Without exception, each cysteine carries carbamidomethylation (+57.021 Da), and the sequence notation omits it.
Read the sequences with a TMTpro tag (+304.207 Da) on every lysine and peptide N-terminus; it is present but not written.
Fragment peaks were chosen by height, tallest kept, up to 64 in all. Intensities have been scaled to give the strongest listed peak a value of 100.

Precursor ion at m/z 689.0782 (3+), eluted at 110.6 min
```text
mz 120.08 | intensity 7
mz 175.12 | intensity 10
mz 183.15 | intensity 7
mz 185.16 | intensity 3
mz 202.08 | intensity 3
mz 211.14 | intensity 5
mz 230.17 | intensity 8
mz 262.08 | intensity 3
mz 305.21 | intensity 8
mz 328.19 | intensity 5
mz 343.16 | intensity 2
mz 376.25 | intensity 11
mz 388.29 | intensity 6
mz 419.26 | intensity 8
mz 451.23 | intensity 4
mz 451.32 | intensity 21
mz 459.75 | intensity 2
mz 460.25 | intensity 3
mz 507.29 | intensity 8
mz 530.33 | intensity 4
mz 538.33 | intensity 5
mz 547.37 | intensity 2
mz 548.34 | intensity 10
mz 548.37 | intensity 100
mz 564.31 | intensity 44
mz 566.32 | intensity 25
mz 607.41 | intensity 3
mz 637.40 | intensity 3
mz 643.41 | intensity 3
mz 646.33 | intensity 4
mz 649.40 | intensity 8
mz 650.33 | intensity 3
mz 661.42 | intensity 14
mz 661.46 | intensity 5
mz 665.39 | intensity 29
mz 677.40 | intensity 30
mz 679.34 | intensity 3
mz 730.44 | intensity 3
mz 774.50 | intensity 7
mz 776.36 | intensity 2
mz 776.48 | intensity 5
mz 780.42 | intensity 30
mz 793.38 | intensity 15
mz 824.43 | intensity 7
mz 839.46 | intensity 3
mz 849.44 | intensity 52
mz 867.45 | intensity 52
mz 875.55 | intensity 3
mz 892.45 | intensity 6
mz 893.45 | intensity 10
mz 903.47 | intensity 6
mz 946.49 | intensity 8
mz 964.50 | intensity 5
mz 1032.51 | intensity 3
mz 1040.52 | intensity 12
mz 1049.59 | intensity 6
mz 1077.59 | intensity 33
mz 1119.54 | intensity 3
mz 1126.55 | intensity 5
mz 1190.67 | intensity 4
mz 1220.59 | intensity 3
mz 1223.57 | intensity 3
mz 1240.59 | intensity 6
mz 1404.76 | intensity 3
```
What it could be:
1) NFVDSPIIVDIPK (confidence 0.99)
Molecular formula: C84[13C]14H159N17[15N]4O26
Explained intensity: 61%
Source protein: Lysosomal acid glucosylceramidase (Gba1, P17439)
Position in protein: 414-426
Organism: Mus musculus
Order not fixed by the main ion series: none
Assignments: 120.08 immonium F | 183.15 internal PI-CO | 211.14 internal PI | 305.21 intact tag | 328.19 internal IVD | 419.26 b1 | 451.32 y1 | 538.33 a2 | 548.37 y2 | 566.32 b2 | 637.40 a3 | 643.41 y9(2+) | 661.46 y3 | 665.39 b3 | 776.48 y4 | 780.42 b4 | 839.46 a5 | 849.44 b5-H2O | 867.45 b5 | 875.55 y5 | 946.49 b6-H2O | 964.50 b6 | 1049.59 a7 | 1077.59 b7 | 1190.67 b8 | 1404.76 b10
Probably mixed in: AATIIATSEGSLWGLDR (3+, m/z 689.05): 175.12 y1 | 460.25 y4 | 548.34 b3 | 646.33 y5 | 661.42 b4 | 774.50 b5 | 903.47 y8 | 1032.51 y9 | 1119.54 y10 | 1220.59 y11

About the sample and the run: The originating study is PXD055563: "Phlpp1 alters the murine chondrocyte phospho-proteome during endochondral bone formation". This sample is of Mus musculus origin. Sample conditions: material: chondrocytes; extract: total protein (unenriched); fraction: 09. The digesting enzyme was trypsin. The mass spectrometer was Orbitrap Fusion Lumos.